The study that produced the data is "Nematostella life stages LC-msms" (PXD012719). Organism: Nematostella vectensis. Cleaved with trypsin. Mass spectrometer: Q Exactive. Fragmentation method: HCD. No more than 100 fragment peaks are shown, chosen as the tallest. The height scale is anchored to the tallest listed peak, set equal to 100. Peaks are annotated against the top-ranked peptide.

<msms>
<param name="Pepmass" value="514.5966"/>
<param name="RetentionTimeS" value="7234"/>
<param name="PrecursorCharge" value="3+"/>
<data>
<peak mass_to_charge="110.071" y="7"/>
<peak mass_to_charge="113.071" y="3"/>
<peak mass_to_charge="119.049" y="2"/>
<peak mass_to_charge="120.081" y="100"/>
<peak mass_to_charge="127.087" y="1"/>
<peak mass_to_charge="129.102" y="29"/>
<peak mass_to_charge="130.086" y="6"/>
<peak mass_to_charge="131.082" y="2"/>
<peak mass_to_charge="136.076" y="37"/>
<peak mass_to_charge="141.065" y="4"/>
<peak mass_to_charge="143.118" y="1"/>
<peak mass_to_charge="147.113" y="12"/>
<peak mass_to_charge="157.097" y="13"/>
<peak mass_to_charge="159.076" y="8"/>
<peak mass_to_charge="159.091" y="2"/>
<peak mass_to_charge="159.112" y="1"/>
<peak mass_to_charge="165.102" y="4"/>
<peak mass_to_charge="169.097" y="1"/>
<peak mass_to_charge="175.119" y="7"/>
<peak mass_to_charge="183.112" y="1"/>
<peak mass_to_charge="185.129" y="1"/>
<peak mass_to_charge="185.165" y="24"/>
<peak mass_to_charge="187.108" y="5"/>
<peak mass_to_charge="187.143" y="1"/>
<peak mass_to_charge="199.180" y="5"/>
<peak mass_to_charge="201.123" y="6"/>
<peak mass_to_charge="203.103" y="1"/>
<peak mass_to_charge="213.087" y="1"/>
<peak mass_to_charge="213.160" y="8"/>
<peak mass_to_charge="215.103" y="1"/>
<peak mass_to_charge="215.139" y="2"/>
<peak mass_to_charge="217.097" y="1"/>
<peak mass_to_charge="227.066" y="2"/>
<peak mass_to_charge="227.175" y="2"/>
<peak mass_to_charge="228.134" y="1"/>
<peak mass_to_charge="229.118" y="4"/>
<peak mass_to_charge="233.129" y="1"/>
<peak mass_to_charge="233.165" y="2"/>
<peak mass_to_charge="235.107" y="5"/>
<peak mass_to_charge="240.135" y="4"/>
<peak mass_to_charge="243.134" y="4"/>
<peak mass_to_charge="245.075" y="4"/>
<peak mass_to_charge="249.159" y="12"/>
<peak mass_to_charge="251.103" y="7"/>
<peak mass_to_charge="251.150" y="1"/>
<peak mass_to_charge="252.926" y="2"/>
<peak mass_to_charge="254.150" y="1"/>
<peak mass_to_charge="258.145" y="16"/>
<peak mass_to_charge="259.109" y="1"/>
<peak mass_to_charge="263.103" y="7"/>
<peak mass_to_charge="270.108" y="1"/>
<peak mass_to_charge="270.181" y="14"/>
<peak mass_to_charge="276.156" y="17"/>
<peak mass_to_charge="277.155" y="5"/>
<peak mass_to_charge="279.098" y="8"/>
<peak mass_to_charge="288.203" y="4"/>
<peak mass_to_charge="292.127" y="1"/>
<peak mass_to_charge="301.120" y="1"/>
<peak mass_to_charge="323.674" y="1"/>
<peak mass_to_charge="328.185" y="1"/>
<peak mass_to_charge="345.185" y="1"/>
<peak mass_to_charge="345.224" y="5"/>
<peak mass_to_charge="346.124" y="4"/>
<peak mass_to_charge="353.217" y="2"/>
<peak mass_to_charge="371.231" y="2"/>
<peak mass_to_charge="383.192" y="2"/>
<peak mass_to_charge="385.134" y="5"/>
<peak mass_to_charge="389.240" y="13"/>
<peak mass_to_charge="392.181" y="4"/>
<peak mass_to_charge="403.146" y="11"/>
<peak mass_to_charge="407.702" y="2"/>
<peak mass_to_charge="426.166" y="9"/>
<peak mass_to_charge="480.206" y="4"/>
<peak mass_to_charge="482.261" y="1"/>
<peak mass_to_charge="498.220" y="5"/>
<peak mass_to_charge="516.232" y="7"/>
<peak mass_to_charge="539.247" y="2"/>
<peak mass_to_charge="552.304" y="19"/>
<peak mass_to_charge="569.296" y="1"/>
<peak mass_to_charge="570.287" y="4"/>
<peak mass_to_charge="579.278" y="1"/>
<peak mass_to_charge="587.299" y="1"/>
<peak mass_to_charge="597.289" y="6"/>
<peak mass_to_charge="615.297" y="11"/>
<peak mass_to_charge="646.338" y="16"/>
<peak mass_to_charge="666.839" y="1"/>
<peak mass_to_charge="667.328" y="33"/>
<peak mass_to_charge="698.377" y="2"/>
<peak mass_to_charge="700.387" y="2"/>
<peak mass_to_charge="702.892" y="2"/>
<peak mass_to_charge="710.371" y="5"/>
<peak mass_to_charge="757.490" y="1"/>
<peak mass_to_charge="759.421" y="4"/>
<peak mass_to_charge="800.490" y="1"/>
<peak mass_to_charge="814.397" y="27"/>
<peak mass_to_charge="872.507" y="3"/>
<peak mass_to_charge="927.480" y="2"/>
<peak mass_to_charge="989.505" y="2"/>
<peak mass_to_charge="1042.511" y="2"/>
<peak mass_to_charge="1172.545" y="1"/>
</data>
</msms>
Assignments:
imm F: 120.081
imm Y: 136.076
y5: 667.328
y1-H2O: 129.102
y6: 814.397
a2: 185.165
y4: 552.304
y2: 276.156
y2-H2O: 258.145
b3: 270.181
y3: 389.240
int. YI-CO: 249.159
y1: 147.113
b6: 615.297
int. GTED: 403.146
int. FDY: 426.166
b2: 213.160
int. GT: 159.076
int. DY: 279.098
int. FD: 263.103
int. DY-CO: 251.103
b6-H2O: 597.289
y1-NH3: 130.086
int. DL-CO: 201.123
int. YI: 277.155
b7-H2O: 710.371
int. FD-CO: 235.107
int. GT-H2O: 141.065
int. DYI: 392.181
int. ED: 245.075
int. TED: 346.124
int. IE: 243.134
int. DL: 229.118
int. GT-CO: 131.082
int. IE-CO: 215.139
b4-H2O: 353.217
int. ED-H2O: 227.066
y6++: 407.702
y7: 927.480
int. LFDY: 539.247
b4: 371.231
y8: 1042.511
a6: 587.299
b5-H2O: 482.261
Call: VLGTEDLFDYIEK 99%
PTMs: none | Chemical formula: C71H108N14O24 | Precursor mass error: +1.2 ppm | Matched intensity: 76% | Cleavages seen: 11 of 12 | Precursor neutral mass: 1540.768 Da | Order not shown by the fragments: V1-L2